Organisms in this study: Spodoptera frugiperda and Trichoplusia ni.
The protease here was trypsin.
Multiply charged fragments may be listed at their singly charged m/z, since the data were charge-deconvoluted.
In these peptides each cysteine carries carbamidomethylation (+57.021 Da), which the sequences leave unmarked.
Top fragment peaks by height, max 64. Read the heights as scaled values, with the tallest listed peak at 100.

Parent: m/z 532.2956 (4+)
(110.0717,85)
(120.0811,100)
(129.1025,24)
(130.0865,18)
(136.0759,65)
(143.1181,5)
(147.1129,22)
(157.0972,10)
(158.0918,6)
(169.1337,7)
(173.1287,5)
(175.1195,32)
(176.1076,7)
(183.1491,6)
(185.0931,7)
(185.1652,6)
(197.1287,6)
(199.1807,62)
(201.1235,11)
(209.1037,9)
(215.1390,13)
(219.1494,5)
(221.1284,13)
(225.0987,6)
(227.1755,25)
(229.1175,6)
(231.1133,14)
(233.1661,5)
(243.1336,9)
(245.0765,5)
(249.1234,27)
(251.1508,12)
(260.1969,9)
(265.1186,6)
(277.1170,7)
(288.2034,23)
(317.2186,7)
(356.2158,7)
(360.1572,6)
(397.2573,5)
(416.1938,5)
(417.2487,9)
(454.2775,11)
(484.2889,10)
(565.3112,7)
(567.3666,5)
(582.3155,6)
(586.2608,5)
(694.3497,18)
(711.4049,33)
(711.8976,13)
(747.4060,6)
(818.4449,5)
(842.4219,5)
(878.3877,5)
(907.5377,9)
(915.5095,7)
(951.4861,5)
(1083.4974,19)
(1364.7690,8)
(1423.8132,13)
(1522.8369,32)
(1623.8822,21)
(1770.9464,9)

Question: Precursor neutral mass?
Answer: In daltons, 2125.153, from (m/z − 1.00728) × 4.

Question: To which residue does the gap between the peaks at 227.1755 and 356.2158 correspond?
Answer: Here the gap is 129.0403, a match for glutamate (E) with its residue mass of 129.0426.

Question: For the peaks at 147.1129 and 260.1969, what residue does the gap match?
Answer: A difference of 113.0840 is observed; it matches leucine or isoleucine (L/I), residue mass 113.0841.

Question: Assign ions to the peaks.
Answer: {"y1": 147.1129, "y2": 260.1969, "y3": 397.2573, "y4": 484.2889, "y9": 907.5377, "y13": 1364.7690, "y15": 1522.8369, "y16": 1623.8822, "y17": 1770.9464, "b2": 227.1755, "b3": 356.2158, "y1-H2O": 129.1025, "y1-NH3": 130.0865, "a2": 199.1807, "int VG": 157.0972, "int VP-CO": 169.1337, "int LS-CO": 173.1287, "int VP": 197.1287, "int LS": 201.1235, "int LE-CO": 215.1390, "int FT-CO": 221.1284, "int SH": 225.0987, "int FT-H2O": 231.1133, "int LE": 243.1336, "int FT": 249.1234, "int HL": 251.1508, "int EF": 277.1170, "int GSDR": 416.1938, "immonium H": 110.0717, "immonium F": 120.0811}

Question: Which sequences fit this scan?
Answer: LLEFTTGSDRVPVGGLSHLK (0.99)

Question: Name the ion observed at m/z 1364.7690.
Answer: At m/z 1364.7690 the ion is y13, which denotes the last 13 residues (SDRVPVGGLSHLK), charge 1+.